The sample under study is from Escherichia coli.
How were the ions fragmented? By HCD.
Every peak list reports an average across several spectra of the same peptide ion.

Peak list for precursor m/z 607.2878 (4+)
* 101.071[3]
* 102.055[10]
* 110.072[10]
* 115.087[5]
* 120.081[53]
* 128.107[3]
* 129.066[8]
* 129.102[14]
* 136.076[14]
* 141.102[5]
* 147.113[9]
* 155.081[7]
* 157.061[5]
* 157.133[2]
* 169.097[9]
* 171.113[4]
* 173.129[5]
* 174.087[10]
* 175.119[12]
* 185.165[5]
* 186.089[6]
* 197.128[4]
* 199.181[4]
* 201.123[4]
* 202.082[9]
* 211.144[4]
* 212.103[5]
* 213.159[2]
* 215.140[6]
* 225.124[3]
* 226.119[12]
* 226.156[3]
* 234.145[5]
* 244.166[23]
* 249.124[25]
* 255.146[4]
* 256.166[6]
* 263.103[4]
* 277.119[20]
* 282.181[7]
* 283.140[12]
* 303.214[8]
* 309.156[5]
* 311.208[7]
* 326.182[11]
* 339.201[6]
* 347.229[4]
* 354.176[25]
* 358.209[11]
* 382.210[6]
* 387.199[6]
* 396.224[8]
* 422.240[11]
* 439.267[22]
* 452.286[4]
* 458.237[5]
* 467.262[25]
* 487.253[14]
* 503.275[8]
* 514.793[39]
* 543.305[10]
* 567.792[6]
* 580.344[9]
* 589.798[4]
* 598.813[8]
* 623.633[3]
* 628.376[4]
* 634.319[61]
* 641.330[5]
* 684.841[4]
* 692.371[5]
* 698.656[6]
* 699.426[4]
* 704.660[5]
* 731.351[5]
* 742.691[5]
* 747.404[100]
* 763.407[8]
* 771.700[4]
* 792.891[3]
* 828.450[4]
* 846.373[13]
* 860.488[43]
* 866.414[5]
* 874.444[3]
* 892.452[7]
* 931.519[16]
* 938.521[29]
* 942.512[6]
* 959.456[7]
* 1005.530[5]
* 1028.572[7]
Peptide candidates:
1. NSIENHFDTSFELEAM(+15.99)LEKR | 99%
Modifications: oxidation on M16
Elemental formula: C104H160N28O37S
Theoretical neutral mass: 2425.1220 Da
Peaks accounted for:
102.055 → imm(E)
110.072 → imm(H)
120.081 → imm(F)
174.087 → a2
175.119 → y1
202.082 → b2
255.146 → y6^3+
303.214 → y2
382.210 → y6^2+
503.275 → y8^2+
567.792 → y9^2+
623.633 → y15^3+
628.376 → y5-CH4SO
641.330 → y10^2+
684.841 → y11^2+
692.371 → y5
704.660 → y17^3+
763.407 → y6
792.891 → y13^2+
828.450 → y7-CH4SO
866.414 → y14^2+
874.444 → y7-H2O
892.452 → y7
1005.530 → y8